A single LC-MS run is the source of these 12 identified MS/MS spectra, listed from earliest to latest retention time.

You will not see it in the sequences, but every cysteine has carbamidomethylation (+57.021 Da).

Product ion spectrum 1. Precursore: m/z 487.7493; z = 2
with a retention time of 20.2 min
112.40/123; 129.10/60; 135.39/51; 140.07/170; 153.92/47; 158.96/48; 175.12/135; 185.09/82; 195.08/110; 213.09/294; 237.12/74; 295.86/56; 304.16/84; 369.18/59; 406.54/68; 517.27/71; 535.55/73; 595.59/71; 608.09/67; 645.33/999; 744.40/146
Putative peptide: ETVGANVER
Confidence: very strong, 99%
Elemental formula: C39H67N13O16 | Monoisotopic mass: 973.4829 Da | Bonds covered: 5 of 8 | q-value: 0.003
What each peak is:
175.12	y(1)
213.09	b(2)-H2O
304.16	y(2)
369.18	b(4)-H2O
517.27	y(4)
645.33	y(6)
744.40	y(7)

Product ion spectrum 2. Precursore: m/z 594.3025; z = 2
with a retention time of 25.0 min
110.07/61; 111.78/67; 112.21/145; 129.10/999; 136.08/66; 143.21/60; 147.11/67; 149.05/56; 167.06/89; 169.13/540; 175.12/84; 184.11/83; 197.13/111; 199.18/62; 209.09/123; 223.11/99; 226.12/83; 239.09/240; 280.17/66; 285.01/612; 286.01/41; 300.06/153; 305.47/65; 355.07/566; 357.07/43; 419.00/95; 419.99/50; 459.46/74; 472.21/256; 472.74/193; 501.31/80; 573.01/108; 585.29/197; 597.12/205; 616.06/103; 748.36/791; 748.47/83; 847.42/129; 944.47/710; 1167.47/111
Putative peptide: DKPVYLHCR
Confidence: very strong, 99%
Elemental formula: C52H82N16O14S | Monoisotopic mass: 1186.5917 Da | Bonds covered: 6 of 8 | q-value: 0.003
What each peak is:
110.07	imm. H
136.08	imm. Y
175.12	y(1)
226.12	b(2)-H2O
472.21	y(3)
472.74	y(7)(2+)
585.29	y(4)
748.36	y(5)
847.42	y(6)
944.47	y(7)

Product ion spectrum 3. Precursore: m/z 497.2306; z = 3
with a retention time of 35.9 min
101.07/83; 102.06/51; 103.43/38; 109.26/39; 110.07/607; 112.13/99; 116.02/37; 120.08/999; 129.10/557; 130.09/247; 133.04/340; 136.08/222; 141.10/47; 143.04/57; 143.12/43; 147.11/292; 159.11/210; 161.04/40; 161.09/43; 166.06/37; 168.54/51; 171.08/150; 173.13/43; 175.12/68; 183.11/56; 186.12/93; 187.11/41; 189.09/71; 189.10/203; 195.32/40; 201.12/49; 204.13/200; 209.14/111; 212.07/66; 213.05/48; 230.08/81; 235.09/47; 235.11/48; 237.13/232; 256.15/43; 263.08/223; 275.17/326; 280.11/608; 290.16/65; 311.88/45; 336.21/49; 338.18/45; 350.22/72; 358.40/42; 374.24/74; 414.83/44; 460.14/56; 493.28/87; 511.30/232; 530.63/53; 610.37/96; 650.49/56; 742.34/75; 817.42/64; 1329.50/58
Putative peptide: CFDNDDIVHVAGK
Confidence: very strong, 99%
Elemental formula: C63H96N18O22S | Monoisotopic mass: 1488.6667 Da | Bonds covered: 6 of 12 | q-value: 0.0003
What each peak is:
110.07	imm. H
120.08	imm. F
129.10	y(1)-H2O
130.09	y(1)-NH3
133.04	a(1)
147.11	y(1)
186.12	y(2)-H2O
187.11	y(2)-NH3
204.13	y(2)
209.14	internal VH-CO
230.08	internal DN
237.13	internal VH
256.15	y(5)(2+)
275.17	y(3)
280.11	a(2)
336.21	internal VHV
350.22	internal IVH
374.24	y(4)
460.14	internal DNDD
511.30	y(5)
610.37	y(6)

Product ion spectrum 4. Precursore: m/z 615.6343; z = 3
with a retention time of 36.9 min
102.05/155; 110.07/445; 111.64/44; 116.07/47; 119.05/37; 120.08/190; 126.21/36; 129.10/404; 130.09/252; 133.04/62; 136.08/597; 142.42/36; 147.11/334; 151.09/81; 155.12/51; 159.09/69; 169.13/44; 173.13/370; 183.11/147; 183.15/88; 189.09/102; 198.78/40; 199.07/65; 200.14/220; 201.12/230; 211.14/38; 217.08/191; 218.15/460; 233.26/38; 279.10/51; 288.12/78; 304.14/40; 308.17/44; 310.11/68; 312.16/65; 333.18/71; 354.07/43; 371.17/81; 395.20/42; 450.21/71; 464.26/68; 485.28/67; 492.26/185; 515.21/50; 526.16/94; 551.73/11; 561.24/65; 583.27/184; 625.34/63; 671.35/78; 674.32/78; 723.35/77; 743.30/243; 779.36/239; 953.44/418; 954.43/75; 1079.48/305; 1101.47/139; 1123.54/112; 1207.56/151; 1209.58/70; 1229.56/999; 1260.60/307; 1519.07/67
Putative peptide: LSEAPSHGLPICSYDAK
Confidence: very strong, 99%
Elemental formula: C80H125N21O27S | Monoisotopic mass: 1843.8774 Da | Bonds covered: 11 of 16 | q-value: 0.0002
What each peak is:
102.05	imm. E
110.07	imm. H
129.10	y(1)-H2O
130.09	y(1)-NH3
133.04	imm. C(cam)
136.08	imm. Y
147.11	y(1)
173.13	a(2)
183.11	b(2)-H2O
183.15	internal LP-CO
189.09	internal SE-CO
199.07	internal SE-H2O
200.14	y(2)-H2O
201.12	b(2)
211.14	internal LP
217.08	internal SE
218.15	y(2)
279.10	internal YD
288.12	internal SEA
308.17	internal HGL
312.16	b(3)-H2O
333.18	y(3)
371.17	internal PIC
492.26	internal PSHGL
526.16	internal CSYD
583.27	y(5)
674.32	y(12)(2+)
743.30	y(6)
779.36	b(8)
953.44	y(8)
1123.54	y(10)
1260.60	y(11)

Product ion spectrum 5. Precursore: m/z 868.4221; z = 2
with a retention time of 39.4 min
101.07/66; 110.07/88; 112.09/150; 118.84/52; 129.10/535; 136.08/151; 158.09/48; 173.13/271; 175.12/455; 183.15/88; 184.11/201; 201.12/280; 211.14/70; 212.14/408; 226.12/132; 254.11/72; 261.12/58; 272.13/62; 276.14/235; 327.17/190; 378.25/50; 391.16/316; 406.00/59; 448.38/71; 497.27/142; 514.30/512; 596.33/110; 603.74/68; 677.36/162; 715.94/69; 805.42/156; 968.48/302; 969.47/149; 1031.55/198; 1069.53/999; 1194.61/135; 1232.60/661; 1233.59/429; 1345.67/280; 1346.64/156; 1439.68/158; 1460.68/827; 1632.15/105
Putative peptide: M[+15.9949]KDLYTYQYPIER
Confidence: very strong, 99%
Elemental formula: C79H118N18O24S | Monoisotopic mass: 1734.8287 Da | Bonds covered: 9 of 12 | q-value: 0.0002
What each peak is:
101.07	imm. Q
136.08	imm. Y
158.09	y(1)-NH3
175.12	y(1)
183.15	internal PI-CO
211.14	internal PI
212.14	b(2)-CH4SO
261.12	internal YP
276.14	b(2)
327.17	b(3)-CH4SO
391.16	b(3)
497.27	y(4)-NH3
514.30	y(4)
677.36	y(5)
805.42	y(6)
968.48	y(7)
1069.53	y(8)
1232.60	y(9)
1345.67	y(10)
1460.68	y(11)

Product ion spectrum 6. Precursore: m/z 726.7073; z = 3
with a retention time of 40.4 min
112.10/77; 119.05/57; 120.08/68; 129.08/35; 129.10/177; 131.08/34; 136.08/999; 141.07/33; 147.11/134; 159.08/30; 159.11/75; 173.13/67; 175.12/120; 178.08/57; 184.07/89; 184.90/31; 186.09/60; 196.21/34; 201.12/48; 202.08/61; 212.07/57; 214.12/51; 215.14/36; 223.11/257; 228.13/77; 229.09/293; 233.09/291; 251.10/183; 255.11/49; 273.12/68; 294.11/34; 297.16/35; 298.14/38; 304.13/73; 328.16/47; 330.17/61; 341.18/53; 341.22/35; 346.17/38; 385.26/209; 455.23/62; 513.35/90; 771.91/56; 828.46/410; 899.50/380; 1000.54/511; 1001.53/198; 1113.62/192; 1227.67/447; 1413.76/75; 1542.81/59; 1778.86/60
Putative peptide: YSANSIESVNITAGEEKPIR
Confidence: very strong, 99%
Elemental formula: C93H152N26O34 | Monoisotopic mass: 2177.0964 Da | Bonds covered: 11 of 19 | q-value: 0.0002
What each peak is:
131.08	internal SA-CO
136.08	imm. Y
141.07	internal SA-H2O
159.08	internal SA
173.13	internal SI-CO
175.12	y(1)
184.07	internal NS-H2O
186.09	internal AN
201.12	internal SI
202.08	internal NS
214.12	internal VN
223.11	a(2)
228.13	internal NI
233.09	b(2)-H2O
251.10	b(2)
255.11	internal SAN-H2O
273.12	internal SAN
304.13	b(3)-H2O
330.17	internal SIE
385.26	y(3)
513.35	y(4)
771.91	y(14)(2+)
828.46	y(7)
899.50	y(8)
1000.54	y(9)
1113.62	y(10)
1227.67	y(11)
1413.76	y(13)
1542.81	y(14)

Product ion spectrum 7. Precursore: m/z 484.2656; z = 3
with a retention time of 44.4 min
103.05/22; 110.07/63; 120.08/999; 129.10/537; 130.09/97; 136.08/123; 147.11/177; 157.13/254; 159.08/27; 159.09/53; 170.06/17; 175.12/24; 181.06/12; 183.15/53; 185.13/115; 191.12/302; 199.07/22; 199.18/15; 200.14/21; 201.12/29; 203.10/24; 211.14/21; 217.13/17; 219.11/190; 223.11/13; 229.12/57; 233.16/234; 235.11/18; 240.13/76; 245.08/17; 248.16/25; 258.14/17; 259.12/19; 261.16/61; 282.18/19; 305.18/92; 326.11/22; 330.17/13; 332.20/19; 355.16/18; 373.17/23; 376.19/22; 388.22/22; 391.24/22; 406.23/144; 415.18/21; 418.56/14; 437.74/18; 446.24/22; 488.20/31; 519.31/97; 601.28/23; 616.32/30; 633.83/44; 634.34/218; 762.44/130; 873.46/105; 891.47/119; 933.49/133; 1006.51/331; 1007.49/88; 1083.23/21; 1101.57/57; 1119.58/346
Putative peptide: IAFLDEKDLTGTK
Confidence: very strong, 99%
Elemental formula: C65H107N15O22 | Monoisotopic mass: 1449.7715 Da | Bonds covered: 11 of 12 | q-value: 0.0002
What each peak is:
120.08	imm. F
129.10	y(1)-H2O
130.09	y(1)-NH3
147.11	y(1)
157.13	a(2)
159.08	internal TG
185.13	b(2)
191.12	internal AF-CO
201.12	internal LD-CO
219.11	internal AF
229.12	internal LD
233.16	internal FL-CO
240.13	internal EK-H2O
245.08	internal DE
248.16	y(2)
258.14	internal EK
261.16	internal FL
305.18	y(3)
330.17	internal DLT
332.20	b(3)
355.16	internal DEK-H2O
373.17	internal DEK
376.19	internal FLD
388.22	y(4)-H2O
406.23	y(4)
446.24	y(8)(2+)
488.20	internal DEKD
519.31	y(5)
633.83	y(11)(2+)
634.34	y(6)
762.44	y(7)
873.46	y(8)-H2O
891.47	y(8)
1006.51	y(9)
1101.57	y(10)-H2O
1119.58	y(10)

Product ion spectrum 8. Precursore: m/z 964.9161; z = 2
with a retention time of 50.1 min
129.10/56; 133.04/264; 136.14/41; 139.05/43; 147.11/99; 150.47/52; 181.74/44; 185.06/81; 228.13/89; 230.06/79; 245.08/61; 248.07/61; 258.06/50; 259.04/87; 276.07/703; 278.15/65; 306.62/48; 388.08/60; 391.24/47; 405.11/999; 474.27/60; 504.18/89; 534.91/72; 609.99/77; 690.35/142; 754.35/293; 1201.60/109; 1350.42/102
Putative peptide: CDEVCGGGLNISEM[+15.9949]IMK
Confidence: strong, 90%
Elemental formula: C76H129N21O29S4 | Monoisotopic mass: 1927.8148 Da | Bonds covered: 7 of 16 | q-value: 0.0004
What each peak is:
129.10	y(1)-H2O
133.04	a(1)
147.11	y(1)
228.13	internal LN
245.08	internal DE
248.07	a(2)
258.06	b(2)-H2O
276.07	b(2)
278.15	y(2)
391.24	y(3)
405.11	b(3)
474.27	y(4)-CH4SO
504.18	b(4)
690.35	y(6)-CH4SO
754.35	y(6)

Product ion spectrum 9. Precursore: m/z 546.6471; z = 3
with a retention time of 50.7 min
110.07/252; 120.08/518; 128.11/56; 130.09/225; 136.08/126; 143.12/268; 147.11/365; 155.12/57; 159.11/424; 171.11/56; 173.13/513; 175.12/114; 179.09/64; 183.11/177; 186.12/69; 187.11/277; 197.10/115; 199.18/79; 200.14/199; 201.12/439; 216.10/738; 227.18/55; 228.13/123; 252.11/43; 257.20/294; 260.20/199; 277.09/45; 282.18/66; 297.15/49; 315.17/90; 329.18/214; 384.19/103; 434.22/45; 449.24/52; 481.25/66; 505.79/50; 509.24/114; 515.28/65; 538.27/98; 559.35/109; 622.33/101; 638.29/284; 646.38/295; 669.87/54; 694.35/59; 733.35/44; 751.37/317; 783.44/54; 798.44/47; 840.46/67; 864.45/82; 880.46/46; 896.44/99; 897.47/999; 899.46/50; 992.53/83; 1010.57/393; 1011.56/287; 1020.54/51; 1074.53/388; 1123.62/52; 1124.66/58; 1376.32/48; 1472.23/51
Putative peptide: ISVTNLLGGHSGIEIK
Confidence: very strong, 99%
Elemental formula: C72H124N20O23 | Monoisotopic mass: 1636.9148 Da | Bonds covered: 11 of 15 | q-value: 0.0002
What each peak is:
110.07	imm. H
130.09	y(1)-NH3
143.12	internal LG-CO
147.11	y(1)
159.11	internal SV-CO
171.11	internal LG
173.13	a(2)
183.11	b(2)-H2O
187.11	internal SV
199.18	internal LL-CO
200.14	internal NL-CO
201.12	b(2)
216.10	internal TN
227.18	internal LL
228.13	internal NL
252.11	internal GGH
260.20	y(2)
282.18	b(3)-H2O
297.15	internal VTN-H2O
315.17	internal VTN
329.18	internal TNL
449.24	y(9)(2+)
505.79	y(10)(2+)
515.28	b(5)
559.35	y(5)
646.38	y(6)
669.87	y(13)(2+)
783.44	y(7)
840.46	y(8)
880.46	y(9)-NH3
897.47	y(9)
1010.57	y(10)

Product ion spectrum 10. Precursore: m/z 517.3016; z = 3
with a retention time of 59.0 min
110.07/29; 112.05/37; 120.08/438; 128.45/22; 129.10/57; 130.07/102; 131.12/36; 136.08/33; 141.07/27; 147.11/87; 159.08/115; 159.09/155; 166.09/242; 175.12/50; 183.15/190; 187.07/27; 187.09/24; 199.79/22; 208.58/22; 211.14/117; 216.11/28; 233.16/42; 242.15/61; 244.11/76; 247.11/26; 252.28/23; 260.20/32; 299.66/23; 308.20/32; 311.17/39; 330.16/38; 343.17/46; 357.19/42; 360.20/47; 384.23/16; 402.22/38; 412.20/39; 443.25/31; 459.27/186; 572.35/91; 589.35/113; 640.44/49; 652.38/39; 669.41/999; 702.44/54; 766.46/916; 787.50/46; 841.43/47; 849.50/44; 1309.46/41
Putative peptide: LQSVGWIPPIVQGR
Confidence: very strong, 99%
Elemental formula: C72H116N20O18 | Monoisotopic mass: 1548.8776 Da | Bonds covered: 7 of 13 | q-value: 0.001
What each peak is:
159.09	imm. W
175.12	y(1)
183.15	internal IP-CO
211.14	internal IP
216.11	internal GW-CO
242.15	b(2)
244.11	internal GW
308.20	internal IPP
311.17	b(3)-H2O
343.17	y(3)-NH3
357.19	internal GWI
360.20	y(3)
459.27	y(4)
572.35	y(5)
652.38	y(6)-NH3
669.41	y(6)
766.46	y(7)

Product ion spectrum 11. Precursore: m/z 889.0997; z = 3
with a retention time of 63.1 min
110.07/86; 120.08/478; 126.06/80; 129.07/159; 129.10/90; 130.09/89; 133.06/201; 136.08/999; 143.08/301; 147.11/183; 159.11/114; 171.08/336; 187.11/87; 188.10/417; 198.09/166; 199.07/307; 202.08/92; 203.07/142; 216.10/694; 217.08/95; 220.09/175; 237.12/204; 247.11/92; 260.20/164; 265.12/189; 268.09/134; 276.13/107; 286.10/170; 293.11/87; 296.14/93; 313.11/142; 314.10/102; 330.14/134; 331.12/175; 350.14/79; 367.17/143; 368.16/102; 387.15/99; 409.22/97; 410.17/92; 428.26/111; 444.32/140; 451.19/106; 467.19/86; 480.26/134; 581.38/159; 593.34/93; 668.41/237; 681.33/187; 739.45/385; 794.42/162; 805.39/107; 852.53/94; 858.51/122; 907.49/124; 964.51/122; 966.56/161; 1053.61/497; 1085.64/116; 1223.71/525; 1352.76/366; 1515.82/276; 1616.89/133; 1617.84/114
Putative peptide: NTDSTFGYYTYEGISNIASHAIIK
Confidence: very strong, 99%
Elemental formula: C120H177N29O40 | Monoisotopic mass: 2664.2708 Da | Bonds covered: 13 of 23 | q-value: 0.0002
What each peak is:
110.07	imm. H
120.08	imm. F
129.10	y(1)-H2O
130.09	y(1)-NH3
136.08	imm. Y
147.11	y(1)
188.10	a(2)
198.09	b(2)-H2O
199.07	b(2)-NH3
202.08	internal SN
203.07	internal DS
216.10	b(2)
217.08	internal TD
237.12	internal YT-CO
247.11	internal YT-H2O
260.20	y(2)
265.12	internal YT
293.11	internal YE
296.14	internal ASH
313.11	b(3)-H2O
314.10	b(3)-NH3
331.12	b(3)
350.14	internal YEG
367.17	internal ASHA
368.16	internal FGY
409.22	internal IASH
444.32	y(4)
581.38	y(5)
668.41	y(6)
739.45	y(7)
852.53	y(8)
1053.61	y(10)
1223.71	y(12)
1352.76	y(13)
1515.82	y(14)

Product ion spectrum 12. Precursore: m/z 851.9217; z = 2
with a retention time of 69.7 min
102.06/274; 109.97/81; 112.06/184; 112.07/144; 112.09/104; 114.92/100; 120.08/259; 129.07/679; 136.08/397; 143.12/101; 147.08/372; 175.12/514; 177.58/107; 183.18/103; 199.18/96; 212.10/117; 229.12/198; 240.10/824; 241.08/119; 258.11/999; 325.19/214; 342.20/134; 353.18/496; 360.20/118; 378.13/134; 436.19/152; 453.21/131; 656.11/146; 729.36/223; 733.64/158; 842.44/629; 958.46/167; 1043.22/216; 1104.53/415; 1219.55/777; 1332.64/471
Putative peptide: EQILDFDLYLYDR
Confidence: very strong, 99%
Elemental formula: C79H115N17O25 | Monoisotopic mass: 1701.8250 Da | Bonds covered: 8 of 12 | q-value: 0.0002
What each peak is:
102.06	a(1)
112.09	imm. R-NH3
120.08	imm. F
136.08	imm. Y
175.12	y(1)
229.12	internal LD
240.10	b(2)-H2O
241.08	b(2)-NH3
258.11	b(2)
342.20	internal ILD
353.18	b(3)-H2O
378.13	internal DFD
436.19	y(3)-NH3
453.21	y(3)
729.36	y(5)
842.44	y(6)
1104.53	y(8)
1219.55	y(9)
1332.64	y(10)

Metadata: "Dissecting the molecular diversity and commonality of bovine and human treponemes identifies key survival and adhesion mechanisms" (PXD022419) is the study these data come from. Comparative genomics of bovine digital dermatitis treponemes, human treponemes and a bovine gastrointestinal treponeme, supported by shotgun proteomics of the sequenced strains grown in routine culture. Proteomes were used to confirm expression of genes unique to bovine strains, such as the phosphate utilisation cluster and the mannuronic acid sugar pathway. Conditions of this sample: organism: Treponema pedis; material: cell pellet. Enzyme: trypsin. Recorded on Q Exactive.